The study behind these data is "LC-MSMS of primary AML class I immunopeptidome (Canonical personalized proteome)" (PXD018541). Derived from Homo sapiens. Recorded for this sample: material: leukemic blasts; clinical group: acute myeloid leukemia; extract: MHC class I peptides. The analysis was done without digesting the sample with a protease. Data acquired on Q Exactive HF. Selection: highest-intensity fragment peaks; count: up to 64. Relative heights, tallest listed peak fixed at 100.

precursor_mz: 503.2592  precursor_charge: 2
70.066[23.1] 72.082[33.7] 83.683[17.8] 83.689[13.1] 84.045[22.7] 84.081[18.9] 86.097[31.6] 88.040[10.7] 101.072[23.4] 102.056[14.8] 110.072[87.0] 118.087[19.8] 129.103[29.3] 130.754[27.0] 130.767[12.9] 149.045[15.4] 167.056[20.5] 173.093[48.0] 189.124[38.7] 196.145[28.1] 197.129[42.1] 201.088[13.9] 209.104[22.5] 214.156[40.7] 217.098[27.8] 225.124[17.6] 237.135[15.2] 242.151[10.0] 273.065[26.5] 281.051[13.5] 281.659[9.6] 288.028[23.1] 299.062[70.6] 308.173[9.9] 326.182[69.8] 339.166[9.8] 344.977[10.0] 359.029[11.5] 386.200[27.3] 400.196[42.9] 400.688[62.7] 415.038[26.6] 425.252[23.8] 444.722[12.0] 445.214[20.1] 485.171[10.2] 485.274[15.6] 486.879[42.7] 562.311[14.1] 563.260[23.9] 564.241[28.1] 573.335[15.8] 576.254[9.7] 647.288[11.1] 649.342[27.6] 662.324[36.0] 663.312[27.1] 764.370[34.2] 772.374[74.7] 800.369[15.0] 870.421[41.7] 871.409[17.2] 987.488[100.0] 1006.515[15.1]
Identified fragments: 118.087 y1 | 189.124 y2 | 326.182 y3 | 425.252 y4 | 562.311 y5 | 281.659 y5^2 | 649.342 y6 | 764.370 y7 | 242.151 b2 | 444.722 b8^2 | 308.173 y3-18 | 225.124 b2-17 | 339.166 b3-18 | 563.260 b5-18 | 564.241 b5-17 | 662.324 b6-18 | 663.312 b6-17 | 800.369 b7-17 | 400.196 b7-18^2 | 400.688 b7-17^2 | 870.421 b8-18 | 871.409 b8-17 | 101.072 a1 | 214.156 a2 | 209.104 internal HA | 237.135 internal HV | 72.082 imm. V | 84.045 imm. Q-17 | 86.097 imm. L/I | 88.040 imm. D | 110.072 imm. H
Rank 1: QLDSHVHAV (99%)
PTMs: none | Theoretical neutral mass: 1004.5039 Da | Bonds covered: 7 of 8 | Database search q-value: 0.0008 | Species: Homo sapiens | Measured neutral mass: 1004.504 Da